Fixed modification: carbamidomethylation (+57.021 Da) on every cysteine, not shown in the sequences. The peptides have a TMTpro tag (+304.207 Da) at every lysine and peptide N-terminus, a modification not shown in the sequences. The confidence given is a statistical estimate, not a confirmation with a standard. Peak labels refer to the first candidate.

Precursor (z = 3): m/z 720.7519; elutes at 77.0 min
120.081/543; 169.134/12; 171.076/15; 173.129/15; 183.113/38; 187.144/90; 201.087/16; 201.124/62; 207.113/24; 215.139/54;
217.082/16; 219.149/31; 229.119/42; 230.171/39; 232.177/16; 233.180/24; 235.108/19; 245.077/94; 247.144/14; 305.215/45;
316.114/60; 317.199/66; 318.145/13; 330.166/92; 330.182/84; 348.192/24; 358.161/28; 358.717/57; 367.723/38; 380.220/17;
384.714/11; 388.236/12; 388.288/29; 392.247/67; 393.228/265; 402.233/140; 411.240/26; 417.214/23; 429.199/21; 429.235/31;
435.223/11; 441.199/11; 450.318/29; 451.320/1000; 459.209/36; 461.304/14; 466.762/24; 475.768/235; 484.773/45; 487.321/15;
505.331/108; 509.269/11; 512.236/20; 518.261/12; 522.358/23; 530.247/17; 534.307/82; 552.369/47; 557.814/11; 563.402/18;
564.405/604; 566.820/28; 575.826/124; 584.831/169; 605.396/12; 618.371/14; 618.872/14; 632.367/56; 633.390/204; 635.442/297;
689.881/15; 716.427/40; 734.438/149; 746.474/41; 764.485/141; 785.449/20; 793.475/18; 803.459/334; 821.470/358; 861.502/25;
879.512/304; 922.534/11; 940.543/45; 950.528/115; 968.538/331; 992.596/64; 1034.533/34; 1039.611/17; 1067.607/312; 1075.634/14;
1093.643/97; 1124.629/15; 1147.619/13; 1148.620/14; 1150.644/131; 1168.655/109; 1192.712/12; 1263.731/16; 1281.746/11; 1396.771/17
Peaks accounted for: 120.081 is imm. F; 173.129 is VT-CO internal; 183.113 is VT-H2O internal; 187.144 is TL-CO internal; 201.087 is EA internal; 201.124 is VT internal; 207.113 is SF-CO internal; 215.139 is TL internal; 217.082 is DE-CO internal; 219.149 is FV-CO internal; 229.119 is LD internal; 235.108 is SF internal; 245.077 is DE internal; 247.144 is FV internal; 305.215 is tag ion; 316.114 is DEA internal; 330.166 is TLD internal; 330.182 is FVT-H2O internal; 348.192 is FVT internal; 358.161 is LDE internal; 392.247 is b1; 429.199 is LDEA internal; 429.235 is VTLD internal; 435.223 is TSFV internal; 451.320 is y1; 459.209 is TLDE internal; 487.321 is b2-H2O; 505.331 is b2; 564.405 is y2; 605.396 is a3; 633.390 is b3; 635.442 is y3; 716.427 is b4-H2O; 734.438 is b4; 746.474 is y4-H2O; 764.485 is y4; 793.475 is a5; 803.459 is b5-H2O; 821.470 is b5; 861.502 is y5-H2O; 879.512 is y5; 940.543 is a6; 950.528 is b6-H2O; 968.538 is b6; 992.596 is y6; 1039.611 is a7; 1067.607 is b7; 1075.634 is y7-H2O; 1093.643 is y7; 1150.644 is b8-H2O; 1168.655 is b8; 1192.712 is y8; 1263.731 is b9-H2O; 1281.746 is b9; 1396.771 is b10
Ranking: {"SLQTSFVTLDEAIK": 0.99}
Chemical formula: C85[13C]14H164N18[15N]4O30
Precursor mass error: +0.2 ppm
Intensity explained: 77%
Bonds covered: 13 of 13
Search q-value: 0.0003
Source protein: V-type proton ATPase subunit D (Atp6v1d, P57746)
Position in protein: 150-163
Measured neutral mass: 2159.234 Da
Peptide ends: one end was not made by the enzyme
Order not fixed by the main ion series: none

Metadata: The biological material was derived from Mus musculus. Sample conditions: extract: streptavidin-enriched biotinylated proteins; fraction: fraction 7. The proteins were cleaved with trypsin. The peptide ions were fragmented by HCD.